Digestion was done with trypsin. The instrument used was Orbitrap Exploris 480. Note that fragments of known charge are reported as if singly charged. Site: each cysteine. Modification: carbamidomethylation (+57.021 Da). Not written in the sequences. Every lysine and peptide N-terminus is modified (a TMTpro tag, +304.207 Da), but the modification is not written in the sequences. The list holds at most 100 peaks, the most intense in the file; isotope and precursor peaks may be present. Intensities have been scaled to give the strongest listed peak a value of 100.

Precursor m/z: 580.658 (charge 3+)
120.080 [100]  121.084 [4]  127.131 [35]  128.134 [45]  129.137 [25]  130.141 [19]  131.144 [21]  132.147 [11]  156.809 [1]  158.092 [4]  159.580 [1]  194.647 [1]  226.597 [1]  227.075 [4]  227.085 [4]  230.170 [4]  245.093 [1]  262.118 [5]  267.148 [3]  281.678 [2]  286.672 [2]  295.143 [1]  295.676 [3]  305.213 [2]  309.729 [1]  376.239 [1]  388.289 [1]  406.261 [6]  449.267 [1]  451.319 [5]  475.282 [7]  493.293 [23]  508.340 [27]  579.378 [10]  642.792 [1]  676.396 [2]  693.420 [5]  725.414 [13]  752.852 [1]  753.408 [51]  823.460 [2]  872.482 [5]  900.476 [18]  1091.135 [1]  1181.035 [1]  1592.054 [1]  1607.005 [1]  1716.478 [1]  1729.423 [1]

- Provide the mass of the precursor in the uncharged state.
  Take the m/z, subtract 1.00728, multiply what remains by 3, and you get 1738.952 Da.

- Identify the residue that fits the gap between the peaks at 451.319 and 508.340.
  The spacing of 57.021 matches glycine (G), whose residue mass is 57.021.

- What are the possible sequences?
  TSPYFFNAGK
Confidence in the match: 99%

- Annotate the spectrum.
  imm(F) (120.080) | imm(F) 13C (121.084) | reporter ion (127.131) | reporter ion (128.134) | reporter ion (129.137) | reporter ion (130.141) | reporter ion (131.144) | reporter ion (132.147) | int(FN) (262.118) | int(FF-CO) (267.148) | y3-NH3²⁺ (281.678) | int(FF) (295.143) | intact tag (305.213) | b1 (406.261) | y1 (451.319) | b2-H2O (475.282) | b2 (493.293) | y2 (508.340) | y4-NH3 (676.396) | y4 (693.420) | a4 (725.414) | b4 (753.408) | y5-NH3 (823.460) | a5 (872.482) | b5 (900.476)

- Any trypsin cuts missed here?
  The peptide contains none.

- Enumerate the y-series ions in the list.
  y1, y2 and y4.